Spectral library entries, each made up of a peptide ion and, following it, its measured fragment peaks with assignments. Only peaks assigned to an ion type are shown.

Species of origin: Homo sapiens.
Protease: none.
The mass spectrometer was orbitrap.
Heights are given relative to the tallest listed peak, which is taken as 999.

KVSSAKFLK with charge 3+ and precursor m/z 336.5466
(120.081) 333 = imm(F)
(129.103) 999 = y1-H2O
(130.087) 256 = y1-NH3
(147.113) 273 = y1
(260.198) 115 = y2
(374.205) 33 = int SSAK
(407.266) 166 = y3
(473.273) 33 = b5
(535.362) 68 = y4
(693.432) 109 = y6
(780.464) 361 = y7
Estimated probability: 99%

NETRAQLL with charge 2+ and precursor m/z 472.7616
(132.102) 436 = y1
(216.099) 331 = a2
(226.083) 107 = b2-H2O
(244.094) 180 = b2
(245.187) 153 = y2
(457.253) 209 = int TRAQ
(501.243) 90 = b4
(555.255) 135 = b5-NH3
(572.280) 235 = b5
(600.386) 112 = y5
(672.344) 446 = a6
(683.313) 306 = b6-NH3
(684.409) 77 = y6-NH3
(700.339) 841 = b6
(701.432) 999 = y6
(785.428) 512 = a7
(813.425) 119 = b7
(830.476) 278 = y7
Estimated probability: 99%

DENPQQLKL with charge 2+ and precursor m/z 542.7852
(132.102) 131 = y1
(217.083) 999 = a2
(242.187) 88 = y2-H2O
(245.078) 593 = b2
(260.198) 337 = y2
(340.162) 61 = int NPQ
(354.178) 711 = int PQQ
(359.121) 72 = b3
(373.283) 75 = y3
(467.262) 289 = int PQQL
(468.221) 102 = int NPQQ
(483.330) 94 = y4-H2O
(484.315) 111 = y4-NH3
(501.341) 130 = y4
(595.358) 117 = int PQQLK
(612.375) 129 = y5-NH3
(629.399) 55 = y5
(726.453) 903 = y6
(840.495) 133 = y7
Estimated probability: 99%

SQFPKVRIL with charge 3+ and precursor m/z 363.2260
(84.081) 98 = imm(K-NH3)
(86.097) 971 = imm(L/I)
(120.081) 420 = imm(F)
(132.102) 156 = y1
(216.098) 97 = b2
(226.155) 105 = int PK
(314.729) 68 = y5^2+
(401.287) 269 = y3
(500.355) 403 = y4
(628.450) 230 = y5
(725.502) 999 = y6
(872.571) 416 = y7
(983.605) 622 = y8-NH3
Estimated probability: 99%

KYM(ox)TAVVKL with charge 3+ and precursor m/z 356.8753
(136.076) 199 = imm(Y)
(243.171) 202 = y2-NH3
(260.198) 999 = y2
(274.156) 56 = b2-H2O
(292.167) 141 = b2
(359.266) 350 = y3
(375.204) 166 = b3-CH4SO
(394.144) 57 = int YM(ox)T-H2O
(412.154) 51 = int YM(ox)T
(421.192) 46 = b3-H2O
(422.172) 48 = b3-NH3
(439.202) 410 = b3
(458.335) 206 = y4
(476.252) 90 = b4-CH4SO
(512.255) 297 = a4
(522.240) 595 = b4-H2O
(529.372) 54 = y5
(540.251) 291 = b4
(593.279) 62 = b5-H2O
(611.287) 71 = b5
Estimated probability: 99%

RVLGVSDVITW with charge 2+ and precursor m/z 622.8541
(86.097) 311 = imm(L/I)
(159.092) 81 = imm(W)
(171.113) 16 = int LG
(187.144) 16 = int IT-CO
(205.098) 352 = y1
(215.139) 72 = int IT
(288.134) 43 = y2-H2O
(302.135) 17 = int VSD
(306.145) 632 = y2
(314.207) 18 = int VIT
(364.209) 26 = b7^2+
(401.218) 17 = y3-H2O
(525.350) 44 = b5
(727.410) 577 = b7
(798.483) 32 = a8
(826.479) 796 = b8
(911.569) 360 = a9
(939.563) 999 = b9
(1012.613) 91 = a10
(1022.601) 172 = b10-H2O
(1040.609) 542 = b10
Estimated probability: 99%